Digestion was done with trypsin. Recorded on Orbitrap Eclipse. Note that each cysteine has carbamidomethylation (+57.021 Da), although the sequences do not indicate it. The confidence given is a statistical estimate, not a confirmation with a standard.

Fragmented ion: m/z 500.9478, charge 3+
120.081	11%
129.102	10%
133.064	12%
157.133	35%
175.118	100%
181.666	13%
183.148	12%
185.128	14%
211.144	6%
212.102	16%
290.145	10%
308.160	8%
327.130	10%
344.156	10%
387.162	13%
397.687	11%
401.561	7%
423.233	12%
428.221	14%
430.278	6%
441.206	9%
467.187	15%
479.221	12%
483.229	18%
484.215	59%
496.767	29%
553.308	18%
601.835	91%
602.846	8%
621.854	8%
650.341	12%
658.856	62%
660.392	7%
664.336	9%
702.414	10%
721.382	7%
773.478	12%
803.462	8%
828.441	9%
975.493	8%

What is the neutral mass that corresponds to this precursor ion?
1499.822 Da [(m/z − 1.00728) × 3].

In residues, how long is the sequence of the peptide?
13 residues.

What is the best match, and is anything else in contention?
ALNPLFGTENLRR, probability 0.99

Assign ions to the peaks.
immonium F (120.081), a2+ (157.133), y1+ (175.118), int PL-CO (183.148), b2+ (185.128), int PL (211.144), int NP (212.102), y10+++ (401.561), y7++ (423.233), y8++ (496.767), y9++ (553.308), y10++ (601.835), y11-NH3++ (650.341), y11++ (658.856), y8-NH3+ (975.493)